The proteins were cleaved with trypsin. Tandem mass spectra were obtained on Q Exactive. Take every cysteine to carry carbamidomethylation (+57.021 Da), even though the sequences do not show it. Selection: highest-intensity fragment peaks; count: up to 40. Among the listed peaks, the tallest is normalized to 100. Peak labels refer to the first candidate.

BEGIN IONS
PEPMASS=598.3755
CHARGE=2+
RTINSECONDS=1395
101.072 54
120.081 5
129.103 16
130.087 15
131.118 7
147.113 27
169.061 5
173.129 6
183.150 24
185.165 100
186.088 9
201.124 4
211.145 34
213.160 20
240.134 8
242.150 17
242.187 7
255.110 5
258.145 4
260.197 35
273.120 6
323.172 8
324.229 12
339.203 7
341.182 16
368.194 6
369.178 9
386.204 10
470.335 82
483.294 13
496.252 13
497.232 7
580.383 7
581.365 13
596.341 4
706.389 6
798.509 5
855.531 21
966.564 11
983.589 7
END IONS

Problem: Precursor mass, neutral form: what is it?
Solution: Mass (neutral) 1194.736 Da, computed as (m/z − 1.00728) × 2.

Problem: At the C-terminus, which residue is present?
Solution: Lysine, written K.

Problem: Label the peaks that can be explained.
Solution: 101.07 (immonium Q), 129.10 (y1-H2O), 130.09 (y1-NH3), 147.11 (y1), 173.13 (internal SL-CO), 183.15 (internal PI-CO), 185.17 (a2), 186.09 (internal QG), 201.12 (internal SL), 211.15 (internal PI), 213.16 (b2), 240.13 (internal GSL-H2O), 242.15 (internal IQ), 242.19 (y2-H2O), 255.11 (internal QGS-H2O), 258.15 (internal GSL), 260.20 (y2), 273.12 (internal QGS), 324.23 (internal PII), 339.20 (internal LQP), 386.20 (internal IQGS), 470.34 (y4), 483.29 (y9-H2O++), 581.37 (y5-NH3), 798.51 (y7), 855.53 (y8), 966.56 (y9-NH3), 983.59 (y9)

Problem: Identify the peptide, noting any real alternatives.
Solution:
1. VIQGSLQPIIK: almost certain

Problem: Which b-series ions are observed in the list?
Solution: b2.

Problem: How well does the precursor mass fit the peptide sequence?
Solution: Calculated m/z 598.3741 implies an error of +2.4 ppm.

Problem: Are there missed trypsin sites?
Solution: None were missed.

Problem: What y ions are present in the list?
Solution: y1, y2, y4, y7, y8 and y9.